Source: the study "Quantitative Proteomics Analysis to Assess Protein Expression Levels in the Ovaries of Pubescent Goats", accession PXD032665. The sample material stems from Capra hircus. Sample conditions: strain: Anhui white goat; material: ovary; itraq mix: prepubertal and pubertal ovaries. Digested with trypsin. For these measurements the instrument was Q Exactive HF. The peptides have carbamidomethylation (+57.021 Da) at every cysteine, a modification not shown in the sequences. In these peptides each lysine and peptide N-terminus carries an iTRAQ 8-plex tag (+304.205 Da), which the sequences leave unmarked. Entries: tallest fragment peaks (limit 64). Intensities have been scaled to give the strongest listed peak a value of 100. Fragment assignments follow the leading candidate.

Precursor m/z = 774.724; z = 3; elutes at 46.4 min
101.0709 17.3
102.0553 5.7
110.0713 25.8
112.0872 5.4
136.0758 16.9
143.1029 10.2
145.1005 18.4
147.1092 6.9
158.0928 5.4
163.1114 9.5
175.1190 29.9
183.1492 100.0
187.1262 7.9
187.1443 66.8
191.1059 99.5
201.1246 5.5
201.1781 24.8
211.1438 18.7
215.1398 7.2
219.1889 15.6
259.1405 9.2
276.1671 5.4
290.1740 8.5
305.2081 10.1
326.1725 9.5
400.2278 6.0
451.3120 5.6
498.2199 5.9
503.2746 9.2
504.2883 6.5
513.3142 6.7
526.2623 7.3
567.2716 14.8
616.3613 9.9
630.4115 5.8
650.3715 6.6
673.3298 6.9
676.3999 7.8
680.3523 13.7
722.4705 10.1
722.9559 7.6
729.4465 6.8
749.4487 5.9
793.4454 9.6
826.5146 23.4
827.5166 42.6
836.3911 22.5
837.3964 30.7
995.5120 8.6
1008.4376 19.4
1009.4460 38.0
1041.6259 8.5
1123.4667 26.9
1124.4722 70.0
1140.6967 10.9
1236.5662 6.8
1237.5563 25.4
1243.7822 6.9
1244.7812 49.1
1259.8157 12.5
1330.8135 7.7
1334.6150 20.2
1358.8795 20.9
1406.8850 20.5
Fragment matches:
175.1190,y1 +R
567.2716,b2 +M[+15.9949]D
680.3523,b3 +I
793.4454,b4 +L
158.0928,y1-NH3
995.5120,y9-CH4SO
503.2746,b2-CH4SO
616.3613,b3-CH4SO
729.4465,b4-CH4SO
101.0709,immonium Q
102.0553,immonium E
110.0713,immonium H
112.0872,immonium R-NH3
Candidate: M[+15.9949]DILENQVM[+15.9949]DVHLAMAR (prob. 0.55) / M[+15.9949]DILENQVMDVHLAM[+15.9949]AR (prob. 0.35)
Precursor neutral mass: 2321.150 Da